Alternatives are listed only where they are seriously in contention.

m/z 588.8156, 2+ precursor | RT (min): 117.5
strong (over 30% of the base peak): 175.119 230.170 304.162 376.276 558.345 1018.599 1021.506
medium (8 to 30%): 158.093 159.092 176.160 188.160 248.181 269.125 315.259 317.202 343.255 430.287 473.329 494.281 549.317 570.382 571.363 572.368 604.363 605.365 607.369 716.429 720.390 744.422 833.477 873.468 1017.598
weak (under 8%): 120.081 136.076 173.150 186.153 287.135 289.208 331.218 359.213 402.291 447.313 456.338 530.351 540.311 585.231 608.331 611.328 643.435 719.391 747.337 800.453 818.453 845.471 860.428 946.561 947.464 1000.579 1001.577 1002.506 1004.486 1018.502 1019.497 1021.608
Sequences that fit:
#1 (tmt)-SIQWEER: 0.95
PTMs: a TMT 6/10/11-plex tag on the N-terminus
Chemical formula: C49[13C]4H82N13[15N]O16
Calculated monoisotopic mass: 1175.6138 Da
Precursor error: +2.4 ppm
Backbone bonds with an ion: 6 of 6
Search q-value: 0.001
Protein: Secreted frizzled-related protein 4 (SFRP4, Q6FHJ7)
Protein positions: 284-290
Protein's organism: Homo sapiens
Residues the ladder does not order: none
Identified fragments: 158.093 (y1-17) | 159.092 (Imm-W) | 175.119 (y1) | 230.170 (whole tag) | 287.135 (y2-17) | 289.208 (a1) | 304.162 (y2) | 317.202 (b1) | 402.291 (a2) | 430.287 (b2) | 530.351 (a3) | 558.345 (b3) | 716.429 (a4) | 744.422 (b4) | 747.337 (y5) | 845.471 (a5) | 860.428 (y6) | 873.468 (b5) | 1002.506 (b6)

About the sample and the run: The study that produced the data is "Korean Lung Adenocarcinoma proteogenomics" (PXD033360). The biological source of the sample is Homo sapiens. Enzymatic digestion was performed using trypsin. The spectra come from Q Exactive, and fragmentation was by HCD.